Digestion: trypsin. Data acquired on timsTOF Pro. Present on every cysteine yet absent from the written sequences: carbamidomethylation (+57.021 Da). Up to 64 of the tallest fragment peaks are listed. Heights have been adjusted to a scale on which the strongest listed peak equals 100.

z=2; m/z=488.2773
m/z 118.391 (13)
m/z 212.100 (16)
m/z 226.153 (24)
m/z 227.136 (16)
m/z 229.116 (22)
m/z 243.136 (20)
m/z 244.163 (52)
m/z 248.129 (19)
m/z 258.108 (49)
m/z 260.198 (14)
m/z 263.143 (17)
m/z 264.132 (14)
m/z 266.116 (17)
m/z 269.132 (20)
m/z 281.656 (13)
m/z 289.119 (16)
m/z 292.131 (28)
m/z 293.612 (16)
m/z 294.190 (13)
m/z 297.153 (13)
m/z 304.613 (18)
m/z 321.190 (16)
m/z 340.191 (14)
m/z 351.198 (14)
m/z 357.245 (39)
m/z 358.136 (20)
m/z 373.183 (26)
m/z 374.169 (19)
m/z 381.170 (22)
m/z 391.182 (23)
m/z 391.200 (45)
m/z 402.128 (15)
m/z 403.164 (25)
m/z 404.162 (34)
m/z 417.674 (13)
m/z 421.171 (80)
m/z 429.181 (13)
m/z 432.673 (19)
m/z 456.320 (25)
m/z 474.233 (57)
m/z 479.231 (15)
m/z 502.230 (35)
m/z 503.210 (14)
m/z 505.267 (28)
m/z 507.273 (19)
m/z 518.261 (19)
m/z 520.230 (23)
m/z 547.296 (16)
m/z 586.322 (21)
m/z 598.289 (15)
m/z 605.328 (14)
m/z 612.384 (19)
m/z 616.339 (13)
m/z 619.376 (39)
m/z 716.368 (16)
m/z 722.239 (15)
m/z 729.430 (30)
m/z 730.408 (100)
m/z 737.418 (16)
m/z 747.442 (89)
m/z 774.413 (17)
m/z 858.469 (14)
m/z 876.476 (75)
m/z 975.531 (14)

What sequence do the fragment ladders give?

The precursor, m/z 488.2773 with charge state 2+, has neutral mass 974.540 Da.

y ladder from the C-terminus, baseline water + proton = 19.018:
y2 244.163: +225.145 = possibly K + P
y3 357.245: +113.082 = L/I
y4 456.320: +99.075 = V
y5 619.376: +163.056 = Y
y6 747.442: +128.066 = Q
y7 876.476: +129.034 = E
Subtract the last y ion from the whole peptide (MH+): 99.07 = V

b ions, from the N-terminus, starting at a proton (1.007):
b2 229.116: +228.109 = possibly D + L/I, or E + V, or M + P
b4 520.230: +291.114 = possibly Q + Y

These steps get as far as VEQYVL(225.145 Da), leaving the gaps open. I and L are not distinguished.

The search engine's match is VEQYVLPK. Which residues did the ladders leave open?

PK accounts for the 225.145 gap (calc. 225.148).
The peptide's calculated mass is 974.544 Da.

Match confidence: 99%
Annotation: 244.163 is y2 | 357.245 is y3 | 456.320 is y4 | 619.376 is y5 | 747.442 is y6 | 876.476 is y7 | 229.116 is b2 | 520.230 is b4 | 226.153 is y2-H2O | 227.136 is y2-NH3 | 730.408 is y6-NH3 | 858.469 is y7-H2O | 502.230 is b4-H2O | 503.210 is b4-NH3 | 421.171 is int(EQY)